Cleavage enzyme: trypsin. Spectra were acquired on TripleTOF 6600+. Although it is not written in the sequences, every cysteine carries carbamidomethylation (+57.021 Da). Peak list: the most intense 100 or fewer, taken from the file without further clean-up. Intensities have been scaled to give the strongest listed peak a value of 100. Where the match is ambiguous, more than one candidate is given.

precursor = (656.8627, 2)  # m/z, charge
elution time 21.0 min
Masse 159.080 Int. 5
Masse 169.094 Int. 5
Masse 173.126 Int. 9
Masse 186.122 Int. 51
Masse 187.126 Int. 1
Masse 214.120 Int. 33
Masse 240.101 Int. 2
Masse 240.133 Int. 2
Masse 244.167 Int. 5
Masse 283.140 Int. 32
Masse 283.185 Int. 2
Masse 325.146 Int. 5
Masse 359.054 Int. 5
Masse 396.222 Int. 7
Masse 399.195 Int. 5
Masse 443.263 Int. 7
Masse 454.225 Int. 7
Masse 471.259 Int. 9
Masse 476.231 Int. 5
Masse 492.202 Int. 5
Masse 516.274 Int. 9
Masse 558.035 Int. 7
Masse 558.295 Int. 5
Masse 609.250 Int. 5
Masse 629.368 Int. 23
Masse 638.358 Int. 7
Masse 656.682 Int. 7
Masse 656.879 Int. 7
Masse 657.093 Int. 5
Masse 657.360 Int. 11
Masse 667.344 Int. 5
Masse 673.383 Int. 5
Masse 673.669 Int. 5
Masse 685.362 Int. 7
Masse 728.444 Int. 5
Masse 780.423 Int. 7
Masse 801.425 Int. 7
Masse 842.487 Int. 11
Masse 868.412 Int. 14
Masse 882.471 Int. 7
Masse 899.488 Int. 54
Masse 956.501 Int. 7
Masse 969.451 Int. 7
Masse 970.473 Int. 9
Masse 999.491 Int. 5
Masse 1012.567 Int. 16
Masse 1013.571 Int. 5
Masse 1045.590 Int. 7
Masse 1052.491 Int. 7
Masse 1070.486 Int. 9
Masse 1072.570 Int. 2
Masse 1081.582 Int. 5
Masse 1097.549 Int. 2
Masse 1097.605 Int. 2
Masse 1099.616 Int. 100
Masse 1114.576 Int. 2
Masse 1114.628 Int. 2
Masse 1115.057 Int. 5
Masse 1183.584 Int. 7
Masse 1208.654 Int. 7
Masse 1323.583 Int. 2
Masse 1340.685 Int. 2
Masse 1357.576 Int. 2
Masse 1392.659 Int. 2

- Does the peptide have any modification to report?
  No, none to report.

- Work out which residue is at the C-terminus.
  Lysine (K)

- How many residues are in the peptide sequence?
  13 residues in total.

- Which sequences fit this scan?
  NVSLGNVLSANPK (prob. 99%)

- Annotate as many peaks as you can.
  186.122 (a2); 187.126 (a2 M+1); 214.120 (b2); 244.167 (y2); 283.140 (b3-H2O); 396.222 (b4-H2O); 443.263 (a5); 454.225 (b5-NH3); 471.259 (b5); 516.274 (y5); 629.368 (y6); 667.344 (b7-NH3); 728.444 (y7); 780.423 (b8-NH3); 842.487 (y8); 882.471 (y9-NH3); 899.488 (y9); 1012.567 (y10); 1013.571 (y10 M+1); 1081.582 (y11-H2O); 1099.616 (y11)
Probably co-isolated: TGTTVGEKDYPILPNHEMIITTDDEYAKK (5+, m/z 656.73): 638.358 (y5); 868.412 (y7); 1052.491 (b10); 1183.584 (y10)